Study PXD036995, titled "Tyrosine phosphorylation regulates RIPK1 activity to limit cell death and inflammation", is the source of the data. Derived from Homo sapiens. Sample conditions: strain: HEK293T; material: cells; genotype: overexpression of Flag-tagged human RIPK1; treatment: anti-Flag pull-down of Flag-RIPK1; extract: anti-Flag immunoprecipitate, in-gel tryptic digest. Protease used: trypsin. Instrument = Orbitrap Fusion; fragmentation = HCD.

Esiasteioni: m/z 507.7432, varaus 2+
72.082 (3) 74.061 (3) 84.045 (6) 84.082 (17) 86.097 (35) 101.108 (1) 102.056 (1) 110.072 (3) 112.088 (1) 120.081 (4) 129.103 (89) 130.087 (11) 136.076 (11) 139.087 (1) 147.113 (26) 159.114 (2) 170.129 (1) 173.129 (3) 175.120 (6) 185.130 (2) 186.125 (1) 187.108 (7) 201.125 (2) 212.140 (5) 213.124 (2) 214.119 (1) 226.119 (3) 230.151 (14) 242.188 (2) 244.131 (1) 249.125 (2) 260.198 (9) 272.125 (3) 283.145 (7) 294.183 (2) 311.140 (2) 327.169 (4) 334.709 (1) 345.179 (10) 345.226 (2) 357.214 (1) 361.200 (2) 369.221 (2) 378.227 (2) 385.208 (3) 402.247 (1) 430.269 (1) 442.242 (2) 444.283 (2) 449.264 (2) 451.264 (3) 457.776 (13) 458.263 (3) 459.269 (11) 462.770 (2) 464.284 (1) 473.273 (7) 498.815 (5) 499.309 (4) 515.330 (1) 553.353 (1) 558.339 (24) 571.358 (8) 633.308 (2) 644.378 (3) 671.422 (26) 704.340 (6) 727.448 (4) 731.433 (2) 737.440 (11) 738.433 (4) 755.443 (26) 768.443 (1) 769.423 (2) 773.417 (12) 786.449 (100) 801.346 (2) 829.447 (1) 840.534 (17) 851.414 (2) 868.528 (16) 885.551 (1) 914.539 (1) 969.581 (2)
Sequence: YFAC(cam)PQTK 90%
PTMs: carbamidomethylation on C4 | Elemental formula: C46H67N11O13S | Monoisotopic mass: 1013.4641 Da | Mass error: +7.7 ppm | Source protein: Terminal uridylyltransferase 4 (TUT4, Q5TAX3) | Location: 706-713 | Stretches of unproven order: P5-T7
Annotation: 147.11 y1, 473.27 y4, 633.31 y5, 704.34 y6, 851.41 y7, 311.14 b2, 129.10 y1-H2O, 130.09 y1-NH3, 230.15 y2-H2O, 283.15 a2, 74.06 immonium T, 84.05 immonium Q-NH3, 84.08 immonium K-NH3, 101.11 immonium K, 120.08 immonium F, 136.08 immonium Y
Likely interfering peptide: TKDIVNGLR [z=2] - 175.12 y1, 345.18 b3, 345.23 y3, 458.26 b4, 459.27 y4, 558.34 y5, 671.42 y6, 786.45 y7